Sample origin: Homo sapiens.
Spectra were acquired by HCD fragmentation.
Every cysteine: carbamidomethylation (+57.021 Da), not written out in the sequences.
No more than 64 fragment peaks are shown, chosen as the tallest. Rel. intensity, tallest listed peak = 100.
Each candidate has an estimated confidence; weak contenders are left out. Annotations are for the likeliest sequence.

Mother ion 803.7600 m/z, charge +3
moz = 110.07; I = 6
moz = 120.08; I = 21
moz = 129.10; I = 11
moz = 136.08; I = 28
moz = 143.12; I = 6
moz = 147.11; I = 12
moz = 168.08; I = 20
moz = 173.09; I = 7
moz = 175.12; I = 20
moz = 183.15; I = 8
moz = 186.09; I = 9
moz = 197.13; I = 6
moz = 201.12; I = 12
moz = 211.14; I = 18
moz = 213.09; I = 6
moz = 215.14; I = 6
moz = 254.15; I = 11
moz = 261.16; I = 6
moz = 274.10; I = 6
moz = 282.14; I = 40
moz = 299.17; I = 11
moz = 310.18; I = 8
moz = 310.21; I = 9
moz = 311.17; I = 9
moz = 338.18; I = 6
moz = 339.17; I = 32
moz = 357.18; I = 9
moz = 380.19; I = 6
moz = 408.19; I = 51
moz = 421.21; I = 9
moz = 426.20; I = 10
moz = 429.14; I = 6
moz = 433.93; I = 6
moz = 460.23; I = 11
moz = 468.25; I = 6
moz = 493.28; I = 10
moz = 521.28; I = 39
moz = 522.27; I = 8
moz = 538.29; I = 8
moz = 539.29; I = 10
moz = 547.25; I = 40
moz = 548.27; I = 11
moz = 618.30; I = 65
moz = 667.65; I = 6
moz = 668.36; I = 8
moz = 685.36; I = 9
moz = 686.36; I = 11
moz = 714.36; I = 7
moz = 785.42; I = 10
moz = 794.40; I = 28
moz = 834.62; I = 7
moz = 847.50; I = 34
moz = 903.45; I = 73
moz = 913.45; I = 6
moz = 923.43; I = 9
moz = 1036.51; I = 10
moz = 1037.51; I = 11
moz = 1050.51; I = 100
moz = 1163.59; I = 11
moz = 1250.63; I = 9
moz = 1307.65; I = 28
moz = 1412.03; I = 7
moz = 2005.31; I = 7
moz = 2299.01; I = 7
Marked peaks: y1 +R at 175.12; y5 at 460.23; y6 +S at 547.25; y7 +A at 618.30; y9 +VW at 903.45; y10 +F at 1050.51; y11 +I at 1163.59; y12 +S at 1250.63; y13 +G at 1307.65; internal Q[Deamidated]GLG at 357.18; immonium F at 120.08; immonium Y at 136.08
Peptide: YGIKKGRQ[Deamidated]GLGSIFVWASGNGGR
Probability: 60%
Also possible: YGIKKGRQGLGSIFVWASGNGGR as its M+1 isotope (30%)
Protein: Proprotein convertase subtilisin/kexin type 6 (PCSK6, P29122) | Residues: 328-350 | Observed mass: 2408.258 Da